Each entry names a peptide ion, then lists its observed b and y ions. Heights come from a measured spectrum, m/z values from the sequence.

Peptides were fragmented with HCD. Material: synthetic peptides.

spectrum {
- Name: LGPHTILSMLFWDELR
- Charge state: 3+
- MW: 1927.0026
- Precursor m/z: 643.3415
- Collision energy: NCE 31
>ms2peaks
718.35=100 y5
865.42=82 y6
532.27=62 y4
950.51=39 b9
819.47=28 b8
417.25=24 y3
1063.60=22 b10
978.50=15 y7
175.12=12 y1
288.20=12 y2
619.36=10 b6
732.44=9 b7
433.21=8 y6^2
506.27=7 b5
359.68=5 y5^2
475.76=5 b9^2
1210.67=5 b11
410.24=4 b8^2
405.22=3 b4
1196.58=1 y9
}

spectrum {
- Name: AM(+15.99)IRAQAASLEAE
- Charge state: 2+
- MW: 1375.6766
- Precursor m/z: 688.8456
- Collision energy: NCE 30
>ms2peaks
219.10=100 y2
916.47=81 b9
829.43=60 b8
148.06=58 y1
1158.59=55 b11
1029.55=50 b10
458.74=46 b9^2
415.22=21 b8^2
758.40=19 b7
579.80=18 b11^2
687.36=18 b6
348.14=14 y3
379.70=12 b7^2
515.28=7 b10^2
461.22=5 y4
344.18=4 b6^2
}

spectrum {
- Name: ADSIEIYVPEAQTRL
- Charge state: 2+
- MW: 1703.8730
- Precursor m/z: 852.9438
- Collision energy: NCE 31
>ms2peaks
814.44=100 y7
1076.57=57 y9
913.51=30 y8
1189.66=23 y10
1318.70=20 y11
274.10=15 b3
516.23=14 b5
629.31=7 b6
387.19=6 b4
588.35=6 y5
792.38=4 b7
187.07=2 b2
717.39=2 y6
891.45=2 b8
288.20=1 y2
389.25=1 y3
517.31=1 y4
}

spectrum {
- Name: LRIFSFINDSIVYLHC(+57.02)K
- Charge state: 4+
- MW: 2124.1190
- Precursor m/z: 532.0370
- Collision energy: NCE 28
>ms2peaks
764.45=100 b6
624.81=71 y10^2
819.42=36 y6
720.35=32 y5
617.38=28 b5
681.35=23 y11^2
567.78=17 y9^2
444.20=15 y3
557.29=13 y4
510.27=12 y8^2
307.14=11 y2
877.53=11 b7
932.50=9 y7
1019.53=8 y8
530.34=7 b4
410.21=6 y6^2
360.68=4 y5^2
466.75=4 y7^2
1134.56=4 y9
147.11=3 y1
270.19=3 b2
309.19=3 b5^2
382.73=3 b6^2
383.28=3 b3
454.57=3 y11^3
754.88=3 y12^2
503.59=2 y12^3
798.40=2 y13^2
1248.60=2 y10
439.27=1 b7^2
}

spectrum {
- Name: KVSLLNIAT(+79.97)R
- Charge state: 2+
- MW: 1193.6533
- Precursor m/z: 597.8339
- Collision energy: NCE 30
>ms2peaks
967.50=100 y8
228.17=56 b2
175.12=37 y1
1066.57=35 y9
767.38=30 y6
428.29=26 b4
541.37=26 b5
315.20=21 b3
654.30=21 y5
839.53=21 b8
768.50=14 b7
540.25=12 y4
880.47=9 y7
}

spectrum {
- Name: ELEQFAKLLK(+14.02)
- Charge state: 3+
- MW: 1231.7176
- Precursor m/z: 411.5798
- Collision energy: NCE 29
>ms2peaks
387.30=100 y3
367.25=97 y6^2
733.50=95 y6
586.43=92 y5
515.39=67 y4
161.13=66 y1
495.80=66 y8^2
274.21=54 y2
293.72=38 y5^2
431.28=29 y7^2
258.20=13 y4^2
243.13=8 b2
552.34=7 y9^2
861.56=7 y7
}